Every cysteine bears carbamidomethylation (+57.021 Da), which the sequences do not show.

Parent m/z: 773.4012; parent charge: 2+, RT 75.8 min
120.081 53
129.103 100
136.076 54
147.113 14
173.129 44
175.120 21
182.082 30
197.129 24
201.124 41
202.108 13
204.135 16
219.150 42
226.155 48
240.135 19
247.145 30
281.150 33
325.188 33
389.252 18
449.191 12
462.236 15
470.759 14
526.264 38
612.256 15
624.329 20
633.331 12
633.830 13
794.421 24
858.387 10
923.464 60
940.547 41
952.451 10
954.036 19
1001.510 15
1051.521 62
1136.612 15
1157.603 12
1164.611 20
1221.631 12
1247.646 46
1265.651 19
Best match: VFYRDIEQLTVY
Est. probability: 99%
Mods: none
Molecular formula: C73H108N16O21
Precursor error: +0.2 ppm
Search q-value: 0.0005
Cleavage: one end was not made by the enzyme
What each peak is:
ion	m/z
b8	1051.521
b7	923.464
imm. Y	136.076
imm. F	120.081
b10-H2O	1247.646
internal-TV-CO	173.129
a2	219.150
internal-TV	201.124
b8^2+	526.264
y2	281.150
b2	247.145
y1	182.082
b6	794.421
b9	1164.611
b10-H2O^2+	624.329
b10	1265.651
b7^2+	462.236
a9	1136.612
b10^2+ isotope	633.830
b10^2+	633.331

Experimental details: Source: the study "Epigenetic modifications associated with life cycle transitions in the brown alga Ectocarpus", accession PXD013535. The sample was prepared from Ectocarpus siliculosus. Experimental condition: strain: Ec32; material: histones from isolated nuclei; extract: acid-extracted histones, SDS-PAGE gel band, protease digest. Digestion of the proteins employed trypsin. Mass spectrometer: Q Exactive HF-X. Fragmentation method: HCD.